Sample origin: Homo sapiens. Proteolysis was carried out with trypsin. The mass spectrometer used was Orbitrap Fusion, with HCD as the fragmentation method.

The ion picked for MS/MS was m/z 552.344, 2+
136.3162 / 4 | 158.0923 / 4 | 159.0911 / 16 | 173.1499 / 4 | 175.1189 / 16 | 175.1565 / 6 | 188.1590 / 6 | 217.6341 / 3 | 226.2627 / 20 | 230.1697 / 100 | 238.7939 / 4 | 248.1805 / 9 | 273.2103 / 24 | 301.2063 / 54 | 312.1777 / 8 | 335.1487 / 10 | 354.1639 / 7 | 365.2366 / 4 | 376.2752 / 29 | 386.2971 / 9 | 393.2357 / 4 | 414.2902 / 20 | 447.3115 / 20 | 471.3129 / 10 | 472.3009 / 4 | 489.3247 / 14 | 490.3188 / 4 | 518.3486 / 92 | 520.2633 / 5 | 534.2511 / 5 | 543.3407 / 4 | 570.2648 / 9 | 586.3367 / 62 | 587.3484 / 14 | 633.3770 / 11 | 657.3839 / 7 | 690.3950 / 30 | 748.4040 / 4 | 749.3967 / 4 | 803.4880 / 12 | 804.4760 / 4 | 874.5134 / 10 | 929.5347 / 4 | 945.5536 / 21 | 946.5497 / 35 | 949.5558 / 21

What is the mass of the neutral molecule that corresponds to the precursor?
(m/z − 1.00728) × 2 = 1102.673 Da.

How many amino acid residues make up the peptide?
Residue count: 7.

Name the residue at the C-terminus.
That is lysine (K).

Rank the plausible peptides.
(tmt)-AIGN(deam)AAK(tmt)
P(correct): 99%

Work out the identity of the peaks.
- 230.1697: intact tag
- 518.3486: y3
- 586.3367: b4
- 301.2063: b1
- 690.3950: y5
- 376.2752: y1
- 273.2103: a1
- 447.3115: y2
- 414.2902: b2
- 803.4880: y6
- 633.3770: y4
- 471.3129: b3
- 386.2971: a2
- 657.3839: b5
- 543.3407: prec-H2O++